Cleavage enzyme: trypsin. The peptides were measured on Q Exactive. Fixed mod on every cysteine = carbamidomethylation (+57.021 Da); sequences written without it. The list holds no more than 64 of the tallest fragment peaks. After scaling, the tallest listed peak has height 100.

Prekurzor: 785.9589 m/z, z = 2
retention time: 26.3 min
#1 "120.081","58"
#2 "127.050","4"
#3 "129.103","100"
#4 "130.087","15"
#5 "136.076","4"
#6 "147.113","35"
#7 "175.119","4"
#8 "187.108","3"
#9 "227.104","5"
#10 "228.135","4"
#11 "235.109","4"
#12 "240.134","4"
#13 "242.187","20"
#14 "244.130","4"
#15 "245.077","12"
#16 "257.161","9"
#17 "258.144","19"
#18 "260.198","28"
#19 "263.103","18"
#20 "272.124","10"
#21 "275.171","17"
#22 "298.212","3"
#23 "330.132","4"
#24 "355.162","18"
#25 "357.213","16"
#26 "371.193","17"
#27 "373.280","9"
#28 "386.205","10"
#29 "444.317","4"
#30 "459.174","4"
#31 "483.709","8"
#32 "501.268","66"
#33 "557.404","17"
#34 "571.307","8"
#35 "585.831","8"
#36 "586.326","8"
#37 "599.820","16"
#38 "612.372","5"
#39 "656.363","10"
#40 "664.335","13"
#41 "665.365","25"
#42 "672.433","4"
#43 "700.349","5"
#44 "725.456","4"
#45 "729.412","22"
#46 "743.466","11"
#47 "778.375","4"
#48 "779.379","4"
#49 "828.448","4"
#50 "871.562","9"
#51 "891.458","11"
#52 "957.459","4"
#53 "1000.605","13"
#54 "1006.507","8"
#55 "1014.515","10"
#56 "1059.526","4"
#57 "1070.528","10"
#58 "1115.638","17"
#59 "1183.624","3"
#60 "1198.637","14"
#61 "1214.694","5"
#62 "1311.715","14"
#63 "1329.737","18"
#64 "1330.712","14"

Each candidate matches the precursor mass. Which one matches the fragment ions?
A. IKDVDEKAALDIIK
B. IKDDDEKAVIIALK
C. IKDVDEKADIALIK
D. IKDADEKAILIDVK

Option C: IKDVDEKADIALIK. A count of matched b and y ions gives 21 for A, 13 for B, 24 for C and 7 for D.

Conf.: 99%
Interpreted peaks: [(129.103, "y1-18"), (130.087, "y1-17"), (147.113, "y1"), (240.134, "int. EK-18"), (242.187, "b2"), (244.130, "int. KD"), (245.077, "int. DE"), (258.144, "int. EK"), (260.198, "y2"), (298.212, "int. IAL"), (330.132, "int. DVD"), (357.213, "b3"), (371.193, "int. ADIA"), (373.280, "y3"), (444.317, "y4"), (459.174, "int. DVDE"), (557.404, "y5"), (571.307, "b5"), (599.820, "b11(2+)"), (656.363, "b12(2+)"), (665.365, "y12(2+)"), (672.433, "y6"), (700.349, "b6"), (725.456, "y7-18"), (729.412, "y13(2+)"), (743.466, "y7"), (828.448, "b7"), (871.562, "y8"), (1000.605, "y9"), (1014.515, "b9"), (1115.638, "y10"), (1198.637, "b11"), (1214.694, "y11"), (1311.715, "b12"), (1329.737, "y12")]